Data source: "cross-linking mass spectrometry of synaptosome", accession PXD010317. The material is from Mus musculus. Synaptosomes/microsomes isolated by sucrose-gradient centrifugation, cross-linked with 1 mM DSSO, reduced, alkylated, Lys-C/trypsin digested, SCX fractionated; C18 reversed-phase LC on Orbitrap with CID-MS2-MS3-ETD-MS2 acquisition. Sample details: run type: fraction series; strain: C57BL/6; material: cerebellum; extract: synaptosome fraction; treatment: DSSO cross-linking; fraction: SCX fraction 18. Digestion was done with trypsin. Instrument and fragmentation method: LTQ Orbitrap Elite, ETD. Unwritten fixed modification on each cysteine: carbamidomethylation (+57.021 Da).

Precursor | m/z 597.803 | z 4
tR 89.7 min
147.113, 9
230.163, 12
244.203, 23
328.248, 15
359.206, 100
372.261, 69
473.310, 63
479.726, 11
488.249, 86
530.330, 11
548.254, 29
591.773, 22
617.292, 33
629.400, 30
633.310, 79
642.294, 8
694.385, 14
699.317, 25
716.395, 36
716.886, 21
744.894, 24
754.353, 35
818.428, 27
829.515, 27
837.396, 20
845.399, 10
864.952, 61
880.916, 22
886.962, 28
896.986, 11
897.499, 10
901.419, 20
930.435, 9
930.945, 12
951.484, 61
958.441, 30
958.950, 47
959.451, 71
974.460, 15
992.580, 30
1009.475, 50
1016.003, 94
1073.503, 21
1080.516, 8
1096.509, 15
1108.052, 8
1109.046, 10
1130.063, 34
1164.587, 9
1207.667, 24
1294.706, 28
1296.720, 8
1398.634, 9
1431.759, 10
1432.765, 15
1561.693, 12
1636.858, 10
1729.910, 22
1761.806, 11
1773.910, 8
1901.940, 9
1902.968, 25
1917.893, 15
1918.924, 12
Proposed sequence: LLQTGVSLYNTSHGFHEEEVK (99%)
Modified residues: none
Formula: C106H162N28O35
Calculated mass: 2387.1757 Da
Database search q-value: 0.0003
Species: Mus musculus
Measured neutral mass: 2387.183 Da
Order not shown by the fragments: none
Ion assignments: {"y1": 147.113, "z2": 230.163, "c2": 244.203, "z3": 359.206, "c3": 372.261, "c4": 473.310, "z8 2+": 479.726, "z4": 488.249, "c5": 530.330, "z9 2+": 548.254, "z10 2+": 591.773, "z5": 617.292, "c6": 629.400, "y5": 633.310, "z11 2+": 642.294, "z12 2+": 699.317, "c13 2+": 716.395, "c14 2+": 744.894, "z6": 754.353, "c15 2+": 818.428, "c8": 829.515, "z14 2+": 837.396, "z15 2+": 880.916, "c16 2+": 886.962, "z7": 901.419, "z16 2+": 930.435, "z16 2+ 13C": 930.945, "c17 2+": 951.484, "z8": 958.441, "z17 2+": 958.950, "z8+H": 959.451, "y8": 974.460, "c9": 992.580, "z18 2+": 1009.475, "c18 2+": 1016.003, "z19 2+": 1073.503, "c19 2+": 1080.516, "z9+H": 1096.509, "c20 2+": 1130.063, "c11": 1207.667, "c12": 1294.706, "z12+H": 1398.634, "c13": 1431.759, "c13 13C": 1432.765, "z13+H": 1561.693, "z15+H": 1761.806, "c17": 1901.940, "z17+H": 1917.893}